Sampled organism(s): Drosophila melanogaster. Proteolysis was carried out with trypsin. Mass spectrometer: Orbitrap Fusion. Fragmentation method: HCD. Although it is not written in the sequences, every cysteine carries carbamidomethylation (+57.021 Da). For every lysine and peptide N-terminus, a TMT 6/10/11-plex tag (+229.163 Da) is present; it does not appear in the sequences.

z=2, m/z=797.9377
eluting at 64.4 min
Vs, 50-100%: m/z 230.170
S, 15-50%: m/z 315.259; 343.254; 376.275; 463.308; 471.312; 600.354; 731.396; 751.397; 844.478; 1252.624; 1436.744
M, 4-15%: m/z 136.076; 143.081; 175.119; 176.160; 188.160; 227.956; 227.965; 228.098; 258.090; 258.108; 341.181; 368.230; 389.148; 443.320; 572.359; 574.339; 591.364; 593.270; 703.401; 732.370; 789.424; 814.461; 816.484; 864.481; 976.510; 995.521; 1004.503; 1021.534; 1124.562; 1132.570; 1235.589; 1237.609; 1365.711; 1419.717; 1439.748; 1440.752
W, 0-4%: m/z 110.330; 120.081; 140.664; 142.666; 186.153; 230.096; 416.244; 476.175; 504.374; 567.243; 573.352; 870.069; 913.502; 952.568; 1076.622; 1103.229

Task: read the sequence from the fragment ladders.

From precursor m/z 797.9377 and charge 2+, the neutral mass comes to 1593.861 Da.

y series (read from the C-terminus; start 19.018, water plus a proton):
y1 376.275: +357.257 = K(+229.16)
y2 463.308: +87.033 = S
y3 591.364: +128.056 = Q
y4 751.397: +160.033 = C(+57.02)
y5 864.481: +113.084 = L/I
y6 995.521: +131.040 = M
y7 1124.562: +129.041 = E
y8 1252.624: +128.062 = Q
The whole peptide (MH+) lies 342.24 above the last y ion, matching L/I with the terminal +229.16

Beginning at a proton (1.007), read the b ions from the N-terminus:
b1 343.254: +342.247 = L/I with the terminal +229.16
b2 471.312: +128.058 = Q
b3 600.354: +129.042 = E
b4 731.396: +131.042 = M
b5 844.478: +113.082 = L/I
b6 1004.503: +160.025 = C(+57.02)
b7 1132.570: +128.067 = Q
Difference between MH+ less water and the last b ion: 444.29 = maybe K(+229.16) + S; order not shown

Peptide: LQEMICQSK | calculated mass: 1593.862 Da. Telling L from I takes more than these masses.

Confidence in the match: almost certain
Ion assignments:
* 230.170 = tag ion
* 600.354 = b3
* 731.396 = b4
* 343.254 = b1
* 751.397 = y4
* 315.259 = a1
* 471.312 = b2
* 376.275 = y1
* 844.478 = b5
* 463.308 = y2
* 1252.624 = y8
* 591.364 = y3
* 1124.562 = y7
* 572.359 = a3
* 1004.503 = b6
* 703.401 = a4
* 995.521 = y6
* 864.481 = y5
* 1132.570 = b7
* 976.510 = a6
* 258.108 = internal-QE
* 443.320 = a2
* 789.424 = prec-NH3(2+)
* 816.484 = a5
* 1235.589 = y8-NH3
* 574.339 = y3-NH3
* 389.148 = internal-QEM
* 573.352 = y3-H2O